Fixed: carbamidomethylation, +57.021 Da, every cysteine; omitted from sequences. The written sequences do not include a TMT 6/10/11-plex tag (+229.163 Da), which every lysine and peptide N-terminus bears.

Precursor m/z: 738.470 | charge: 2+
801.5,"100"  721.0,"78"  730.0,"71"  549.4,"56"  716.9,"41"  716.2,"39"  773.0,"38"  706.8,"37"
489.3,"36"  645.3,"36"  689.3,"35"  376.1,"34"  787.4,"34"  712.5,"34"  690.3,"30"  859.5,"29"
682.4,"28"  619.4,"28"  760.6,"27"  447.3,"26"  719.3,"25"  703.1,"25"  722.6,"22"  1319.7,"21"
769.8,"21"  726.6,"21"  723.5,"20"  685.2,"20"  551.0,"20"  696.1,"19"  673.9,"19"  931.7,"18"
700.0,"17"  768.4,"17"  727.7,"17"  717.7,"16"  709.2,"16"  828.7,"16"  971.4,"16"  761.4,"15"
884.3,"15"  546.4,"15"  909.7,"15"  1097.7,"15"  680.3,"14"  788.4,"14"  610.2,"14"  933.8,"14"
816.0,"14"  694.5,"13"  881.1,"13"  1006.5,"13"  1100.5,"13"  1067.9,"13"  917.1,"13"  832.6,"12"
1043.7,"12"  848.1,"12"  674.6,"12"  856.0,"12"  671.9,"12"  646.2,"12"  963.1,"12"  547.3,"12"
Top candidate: GFAIAAAVVAK, confident
Mods: only the fixed ones | Molecular formula: C64[13C]8H120N14[15N]2O16 | Theoretical neutral mass: 1474.9277 Da | Share of listed intensity explained: 21% | Cleavages seen: 7 of 10 | Observed mass: 1474.925 Da | Cleavage: one end was not made by the enzyme | Order taken from the database: G1-A3, I4-A5
Peaks accounted for: 376.1 y1, 447.3 y2, 546.4 y3, 645.3 y4, 646.2 y4 13C, 689.3 b5, 716.2 y5, 760.6 b6, 761.4 b6 13C, 787.4 y6, 788.4 y6 13C, 971.4 y8, 1100.5 b10

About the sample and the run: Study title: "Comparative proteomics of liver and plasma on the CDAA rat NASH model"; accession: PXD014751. This sample is of Rattus norvegicus origin. Conditions of this sample: strain: Han Wistar (RjHan:WI); time: 12 weeks on diet; diet: CDAA and CSAA animals mixed in one TMT plex. The digest was prepared with trypsin. Acquired on Orbitrap Fusion Lumos with CID. Fragment tolerance: 0.5 m/z.